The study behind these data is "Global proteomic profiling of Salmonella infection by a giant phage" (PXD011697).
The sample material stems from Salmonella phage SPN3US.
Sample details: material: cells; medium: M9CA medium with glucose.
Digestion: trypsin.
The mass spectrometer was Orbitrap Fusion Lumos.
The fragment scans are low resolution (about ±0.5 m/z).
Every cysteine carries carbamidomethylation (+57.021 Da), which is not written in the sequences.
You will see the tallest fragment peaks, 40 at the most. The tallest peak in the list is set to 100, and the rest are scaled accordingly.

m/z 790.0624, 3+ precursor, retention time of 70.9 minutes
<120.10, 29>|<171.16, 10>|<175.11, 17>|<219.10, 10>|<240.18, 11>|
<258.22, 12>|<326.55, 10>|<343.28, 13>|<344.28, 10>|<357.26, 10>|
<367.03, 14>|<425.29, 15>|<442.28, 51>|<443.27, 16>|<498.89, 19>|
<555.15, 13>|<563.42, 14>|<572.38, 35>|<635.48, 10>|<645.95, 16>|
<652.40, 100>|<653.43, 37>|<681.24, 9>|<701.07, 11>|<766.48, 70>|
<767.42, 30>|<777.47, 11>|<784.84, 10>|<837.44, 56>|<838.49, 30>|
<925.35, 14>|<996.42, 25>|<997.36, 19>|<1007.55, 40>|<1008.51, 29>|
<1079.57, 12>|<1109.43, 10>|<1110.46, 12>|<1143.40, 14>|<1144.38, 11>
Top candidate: ASSIEHDGQAM(ox)FAGLANPLPVAR
Reliability: firm
Competing matches: -
Modifications: oxidation on M11
Molecular formula: C102H162N30O33S
Monoisotopic mass: 2367.1641 Da
Error: +0.5 ppm
Share of listed intensity explained: 75%
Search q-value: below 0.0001
Marked peaks: Imm-F (120.10); y1 (175.11); y4-NH3 (425.29); y4 (442.28); y4 iso1 (443.27); b10^2 (498.89); b11-H2O^2 (563.42); b11^2 (572.38); b12^2 (645.95); y6 (652.40); y6 iso1 (653.43); b13^2 (681.24); y7 or b15^2 (766.48); y8 (837.44); y8 iso1 (838.49); b9 (925.35); b10 (996.42); b10 iso1 (997.36); y10 (1007.55); y10 iso1 (1008.51); b11 (1143.40); b11 iso1 (1144.38)